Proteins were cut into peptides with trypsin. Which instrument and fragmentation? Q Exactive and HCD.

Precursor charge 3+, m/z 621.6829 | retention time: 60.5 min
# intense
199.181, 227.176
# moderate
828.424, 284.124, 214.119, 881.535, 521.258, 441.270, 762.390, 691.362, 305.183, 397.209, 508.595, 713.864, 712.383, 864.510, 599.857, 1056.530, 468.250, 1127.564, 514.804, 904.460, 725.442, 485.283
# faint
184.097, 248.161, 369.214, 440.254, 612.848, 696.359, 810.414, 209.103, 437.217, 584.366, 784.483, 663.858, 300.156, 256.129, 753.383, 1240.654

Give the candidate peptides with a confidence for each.
LLLPGELAK[Succinyl]HAVSEGTK, probability 0.90

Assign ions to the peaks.
199.181 → a2
227.176 → b2
828.424 → y8
284.124 → PGE internal
521.258 → y5
762.390 → y14^2
691.362 → y7
305.183 → y3
397.209 → LPGE internal
508.595 → y14^3
713.864 → y13^2
1056.530 → y9
468.250 → PGELA internal
1127.564 → y10
248.161 → y2
696.359 → PGELAK[Succinyl] internal
810.414 → y8-H2O
209.103 → y4-NH3^2
437.217 → AK[Succinyl]H internal
300.156 → AK[Succinyl] internal
753.383 → y14-H2O^2
1240.654 → y11